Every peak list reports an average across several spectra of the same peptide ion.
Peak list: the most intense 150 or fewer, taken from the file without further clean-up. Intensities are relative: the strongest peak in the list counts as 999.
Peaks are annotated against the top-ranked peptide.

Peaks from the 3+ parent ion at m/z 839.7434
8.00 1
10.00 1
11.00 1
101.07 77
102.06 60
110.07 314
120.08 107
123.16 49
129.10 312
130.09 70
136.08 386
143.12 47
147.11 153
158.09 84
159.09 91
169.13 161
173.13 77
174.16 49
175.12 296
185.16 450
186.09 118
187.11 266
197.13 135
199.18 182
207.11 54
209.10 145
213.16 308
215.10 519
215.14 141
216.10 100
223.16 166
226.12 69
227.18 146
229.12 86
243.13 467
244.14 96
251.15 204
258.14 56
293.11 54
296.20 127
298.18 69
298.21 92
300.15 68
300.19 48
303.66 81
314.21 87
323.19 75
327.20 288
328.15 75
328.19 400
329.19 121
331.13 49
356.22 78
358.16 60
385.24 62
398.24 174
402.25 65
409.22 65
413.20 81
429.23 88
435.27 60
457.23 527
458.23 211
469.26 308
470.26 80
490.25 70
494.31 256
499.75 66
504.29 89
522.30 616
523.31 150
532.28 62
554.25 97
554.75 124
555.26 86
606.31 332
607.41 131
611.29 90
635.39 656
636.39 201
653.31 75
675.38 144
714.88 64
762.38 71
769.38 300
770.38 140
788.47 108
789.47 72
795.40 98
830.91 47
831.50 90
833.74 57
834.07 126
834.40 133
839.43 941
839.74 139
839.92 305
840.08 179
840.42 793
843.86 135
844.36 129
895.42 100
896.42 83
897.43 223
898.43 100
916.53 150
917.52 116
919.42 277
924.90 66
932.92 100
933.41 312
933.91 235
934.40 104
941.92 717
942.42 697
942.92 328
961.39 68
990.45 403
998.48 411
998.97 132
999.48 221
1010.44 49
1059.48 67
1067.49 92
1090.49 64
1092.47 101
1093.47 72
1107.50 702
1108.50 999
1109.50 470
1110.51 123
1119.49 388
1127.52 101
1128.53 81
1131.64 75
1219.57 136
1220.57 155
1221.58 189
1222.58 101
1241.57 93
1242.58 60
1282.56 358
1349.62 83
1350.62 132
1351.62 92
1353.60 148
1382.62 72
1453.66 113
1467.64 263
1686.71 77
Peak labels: 175.12 (y1 +R) | 469.26 (y3 +FF) | 606.31 (y4 +H) | 303.66 (y4²⁺) | 769.38 (y5 +Y) | 897.43 (y6 +Q) | 998.48 (y7 +T) | 499.75 (y7²⁺) | 1127.52 (y8 +E) | 1241.57 (y9 +N) | 1686.71 (y13) | 843.86 (y13²⁺) | 941.92 (y15²⁺ +PV) | 314.21 (b3 +LSI) | 385.24 (b4 +A) | 522.30 (b5 +H) | 635.39 (b6 +I) | 831.50 (b8 +PV) | 158.09 (y1-NH3) | 932.92 (y15-H2O²⁺) | 933.41 (y15-NH3²⁺) | 296.20 (b3-H2O) | 504.29 (b5-H2O) | 173.13 (a2) | 494.31 (a5) | 833.74 (parent-H2O³⁺) | 834.07 (parent-NH3³⁺) | 839.74 (parent³⁺) | 298.18 (internal-PVT) | 331.13 (internal-TDN) | 409.22 (internal-SIAH) | 413.20 (internal-PVTD) | 435.27 (internal-IAHI) | 101.07 (Imm-Q) | 102.06 (Imm-E) | 110.07 (Imm-H) | 120.08 (Imm-F) | 136.08 (Imm-Y) | 470.26 (y3 isotope) | 523.31 (b5 isotope) | 636.39 (b6 isotope) | 770.38 (y5 isotope) | 834.40 (parent-NH3³⁺ isotope) | 840.08 (parent³⁺ isotope) | 844.36 (y13²⁺ isotope) | 898.43 (y6 isotope) | 933.91 (y15-NH3²⁺ isotope) | 934.40 (y15-NH3²⁺ 2nd isotope) | 942.42 (y15²⁺ isotope) | 942.92 (y15²⁺ 2nd isotope) | 999.48 (y7 isotope) | 1128.53 (y8 isotope) | 1242.58 (y9 isotope)
Candidates, best first:
1. LSIAHIPVTDNDNETQYHFFR: 99%
Calculated monoisotopic mass: 2516.2084 Da; Order not fixed by the main ion series: L1-I3, P7-V8, T9-D12

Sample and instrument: Origin (species): Escherichia coli. The fragmentation method was HCD.